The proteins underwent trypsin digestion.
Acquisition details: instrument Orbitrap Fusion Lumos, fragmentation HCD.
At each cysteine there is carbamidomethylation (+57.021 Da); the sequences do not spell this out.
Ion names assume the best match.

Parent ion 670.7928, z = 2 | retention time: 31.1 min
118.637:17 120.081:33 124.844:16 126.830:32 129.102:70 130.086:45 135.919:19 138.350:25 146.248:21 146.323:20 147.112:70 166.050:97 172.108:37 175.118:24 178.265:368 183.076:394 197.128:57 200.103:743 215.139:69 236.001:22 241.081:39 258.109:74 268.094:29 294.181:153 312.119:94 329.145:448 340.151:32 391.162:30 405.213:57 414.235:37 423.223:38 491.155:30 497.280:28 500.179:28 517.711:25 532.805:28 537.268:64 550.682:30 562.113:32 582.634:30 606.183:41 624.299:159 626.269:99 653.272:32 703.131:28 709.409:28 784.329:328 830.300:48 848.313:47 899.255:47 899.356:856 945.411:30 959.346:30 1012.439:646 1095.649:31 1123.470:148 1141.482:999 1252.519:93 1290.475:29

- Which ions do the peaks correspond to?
  F immonium (120.081), y1-H2O (129.102), y1-NH3 (130.086), y1 (147.112), a2 (172.108), b2-NH3 (183.076), b2 (200.103), internal QE (258.109), y2 (294.181), b3-NH3 (312.119), b3 (329.145), internal NEF (391.162), y3-H2O (405.213), y3 (423.223), internal CSNE (491.155), y4 (537.268), y5 (624.299), y10-H2O²⁺ (626.269), y6 (784.329), y7 (899.356), y8 (1012.439), y9-H2O (1123.470), y9 (1141.482), y10-NH3 (1252.519)

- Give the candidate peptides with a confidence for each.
  AQEIDCSNEFK [very strong, 99%]

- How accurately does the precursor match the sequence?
  The computed m/z is 670.7930; the error is therefore -0.3 ppm.

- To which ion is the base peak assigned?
  Assignment for m/z 1141.482: y9, i.e. the last 9 residues (EIDCSNEFK), charge 1+.

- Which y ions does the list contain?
  y1, y2, y3, y4, y5, y6, y7, y8 and y9.

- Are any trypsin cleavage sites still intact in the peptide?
  There are none.